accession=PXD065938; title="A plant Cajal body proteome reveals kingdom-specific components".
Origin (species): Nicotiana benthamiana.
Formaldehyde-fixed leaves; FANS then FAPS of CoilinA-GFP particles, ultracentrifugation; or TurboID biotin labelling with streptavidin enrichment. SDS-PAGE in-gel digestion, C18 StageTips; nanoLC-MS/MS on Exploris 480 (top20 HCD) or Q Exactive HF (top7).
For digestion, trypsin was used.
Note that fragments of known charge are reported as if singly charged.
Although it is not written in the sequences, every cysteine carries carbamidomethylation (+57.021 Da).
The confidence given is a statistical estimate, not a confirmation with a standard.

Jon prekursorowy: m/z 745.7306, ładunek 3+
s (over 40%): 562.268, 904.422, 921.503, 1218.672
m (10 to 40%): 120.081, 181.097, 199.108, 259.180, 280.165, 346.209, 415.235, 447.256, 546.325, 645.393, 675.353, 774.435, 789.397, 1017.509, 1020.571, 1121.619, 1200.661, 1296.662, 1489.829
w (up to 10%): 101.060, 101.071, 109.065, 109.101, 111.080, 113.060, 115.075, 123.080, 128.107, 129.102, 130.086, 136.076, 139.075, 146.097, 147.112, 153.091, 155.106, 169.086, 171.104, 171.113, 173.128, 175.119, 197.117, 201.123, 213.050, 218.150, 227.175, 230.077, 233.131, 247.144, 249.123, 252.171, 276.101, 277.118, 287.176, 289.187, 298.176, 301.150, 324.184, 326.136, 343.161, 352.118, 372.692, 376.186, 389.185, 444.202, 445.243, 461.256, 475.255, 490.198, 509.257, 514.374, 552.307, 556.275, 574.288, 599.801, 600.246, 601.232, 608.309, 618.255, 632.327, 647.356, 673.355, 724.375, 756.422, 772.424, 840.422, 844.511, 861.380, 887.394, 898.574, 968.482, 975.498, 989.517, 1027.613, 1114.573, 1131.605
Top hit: (+26)-LFQM(ox)INDLPTVFEVVTGAAK
Assignment confidence: probable
Precursor mass error: +1.9 ppm; Backbone bonds with an ion: 18 of 19
Marked peaks:
- imm Q, 101.071
- imm F, 120.081
- y1-18, 129.102
- y1-17, 130.086
- y1, 147.112
- internal PT-28, 171.113
- internal PT-18, 181.097
- internal PT, 199.108
- y2-17, 201.123
- y2, 218.150
- internal ND, 230.077
- internal VF, 247.144
- internal FE-28, 249.123
- a2, 259.180
- internal QM(ox), 276.101
- internal FE, 277.118
- internal PTV-18, 280.165
- b2, 287.176
- y3, 289.187
- internal PTV, 298.176
- internal TGAA, 301.150
- internal IND, 343.161
- y4, 346.209
- internal VFE, 376.186
- internal QM(ox)I, 389.185
- b3, 415.235
- internal PTVF, 445.243
- y5, 447.256
- y9^2, 461.256
- internal VFEV, 475.255
- internal M(ox)IND, 490.198
- y6, 546.325
- y11-18^2, 552.307
- b4, 562.268
- internal PTVFE, 574.288
- y7, 645.393
- a5, 647.356
- internal PTVFEV, 673.355
- b5, 675.353
- y8-18, 756.422
- y8, 774.435
- b6, 789.397
- b7-64, 840.422
- b7-17, 887.394
- b7, 904.422
- y9, 921.503
- a8, 989.517
- b8, 1017.509
- y10, 1020.571
- y11, 1121.619
- y12-18, 1200.661
- y12, 1218.672
- b11-18, 1296.662